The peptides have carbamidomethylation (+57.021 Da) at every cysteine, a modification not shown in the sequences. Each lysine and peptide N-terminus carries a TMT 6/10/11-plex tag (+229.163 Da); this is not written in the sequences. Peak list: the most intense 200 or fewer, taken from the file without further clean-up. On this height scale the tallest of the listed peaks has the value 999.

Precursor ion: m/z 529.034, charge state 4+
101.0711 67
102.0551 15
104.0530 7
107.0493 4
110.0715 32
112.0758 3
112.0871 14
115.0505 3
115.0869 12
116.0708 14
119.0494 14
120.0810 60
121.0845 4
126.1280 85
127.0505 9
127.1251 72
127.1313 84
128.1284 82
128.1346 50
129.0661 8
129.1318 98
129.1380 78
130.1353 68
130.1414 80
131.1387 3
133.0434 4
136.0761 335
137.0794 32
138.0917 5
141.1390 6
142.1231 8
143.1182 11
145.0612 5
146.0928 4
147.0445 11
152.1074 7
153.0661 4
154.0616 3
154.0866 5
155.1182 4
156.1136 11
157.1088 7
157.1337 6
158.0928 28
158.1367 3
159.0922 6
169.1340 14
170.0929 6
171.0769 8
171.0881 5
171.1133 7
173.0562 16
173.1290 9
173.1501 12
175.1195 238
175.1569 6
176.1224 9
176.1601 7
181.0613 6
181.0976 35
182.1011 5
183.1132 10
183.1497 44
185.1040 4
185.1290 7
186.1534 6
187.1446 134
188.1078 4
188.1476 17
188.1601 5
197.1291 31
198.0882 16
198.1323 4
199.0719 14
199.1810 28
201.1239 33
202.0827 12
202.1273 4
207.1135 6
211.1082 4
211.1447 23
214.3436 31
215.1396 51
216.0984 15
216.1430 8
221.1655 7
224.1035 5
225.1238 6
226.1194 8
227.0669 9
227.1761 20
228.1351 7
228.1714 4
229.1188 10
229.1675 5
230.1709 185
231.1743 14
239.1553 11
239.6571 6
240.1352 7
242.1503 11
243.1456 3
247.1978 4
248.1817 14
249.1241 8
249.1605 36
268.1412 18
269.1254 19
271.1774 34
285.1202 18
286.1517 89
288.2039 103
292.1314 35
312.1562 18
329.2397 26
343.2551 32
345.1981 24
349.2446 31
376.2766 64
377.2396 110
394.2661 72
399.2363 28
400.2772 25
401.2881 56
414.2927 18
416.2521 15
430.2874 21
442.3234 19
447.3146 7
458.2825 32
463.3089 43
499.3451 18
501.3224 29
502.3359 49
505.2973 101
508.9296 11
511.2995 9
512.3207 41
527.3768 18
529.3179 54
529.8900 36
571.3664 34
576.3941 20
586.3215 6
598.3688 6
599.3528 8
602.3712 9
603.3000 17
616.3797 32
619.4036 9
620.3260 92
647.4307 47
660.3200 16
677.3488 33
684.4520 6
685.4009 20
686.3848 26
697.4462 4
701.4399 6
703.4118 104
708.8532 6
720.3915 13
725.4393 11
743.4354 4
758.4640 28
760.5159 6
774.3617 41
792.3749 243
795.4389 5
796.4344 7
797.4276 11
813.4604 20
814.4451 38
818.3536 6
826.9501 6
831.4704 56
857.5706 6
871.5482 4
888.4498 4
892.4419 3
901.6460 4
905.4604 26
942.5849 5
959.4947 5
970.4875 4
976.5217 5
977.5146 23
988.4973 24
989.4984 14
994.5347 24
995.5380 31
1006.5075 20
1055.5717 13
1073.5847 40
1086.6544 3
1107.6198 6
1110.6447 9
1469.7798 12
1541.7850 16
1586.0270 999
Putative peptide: FQDGDLTLYQSNTILR
Estimated probability: 0.99
Alternative assignments: none
Formula: C91[13C]4H150N23[15N]O30 | Monoisotopic mass: 2112.1054 Da | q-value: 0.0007 | Protein's organism: Homo sapiens | Neutral mass: 2112.107 Da | Stretches of unproven order: none
Peak identities: immonium Y (136.0761) | b5 (792.3749) | y1 (175.1195) | intact tag (230.1709) | b1 (377.2396) | y6 (703.4118) | y2 (288.2039) | b2 (505.2973) | reporter (129.1318) | b3 (620.3260) | reporter (126.1280) | reporter (127.1313) | reporter (128.1284) | reporter (130.1414) | reporter (129.1380) | reporter (127.1251) | reporter (130.1353) | immonium Q (101.0711) | immonium F (120.0810) | y3 (401.2881) | y7 (831.4704) | reporter (128.1346) | y4 (502.3359) | b5-H2O (774.3617) | y7-NH3 (814.4451) | y2-NH3 (271.1774) | b4 (677.3488) | y5 (616.3797) | immonium Y M+1 (137.0794) | a1 (349.2446) | y1-NH3 (158.0928) | y6-NH3 (686.3848) | b6 (905.4604) | y8 (994.5347) | b7-H2O (988.4973) | y8-NH3 (977.5146) | y7-H2O (813.4604) | b7 (1006.5075) | y6-H2O (685.4009) | b3-NH3 (603.3000) | b4-NH3 (660.3200) | immonium R-NH3 (112.0871) | b7-H2O M+1 (989.4984) | intact tag M+1 (231.1743) | y1 M+1 (176.1224) | y5-NH3 (599.3528) | y1-H2O (157.1088) | y9 (1107.6198) | y5-H2O (598.3688) | y8-H2O (976.5217) | immonium F M+1 (121.0845) | reporter (131.1387)

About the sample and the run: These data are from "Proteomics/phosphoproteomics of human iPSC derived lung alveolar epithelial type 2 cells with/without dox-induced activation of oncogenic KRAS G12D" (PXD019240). Sample: Homo sapiens. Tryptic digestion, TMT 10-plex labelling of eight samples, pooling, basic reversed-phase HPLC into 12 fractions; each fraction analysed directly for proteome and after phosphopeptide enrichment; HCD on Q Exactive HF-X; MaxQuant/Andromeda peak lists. The peptides result from digestion with trypsin. The experiment used Q Exactive HF-X as its mass spectrometer. The software merged each recognised isotope cluster into one peak at charge 1.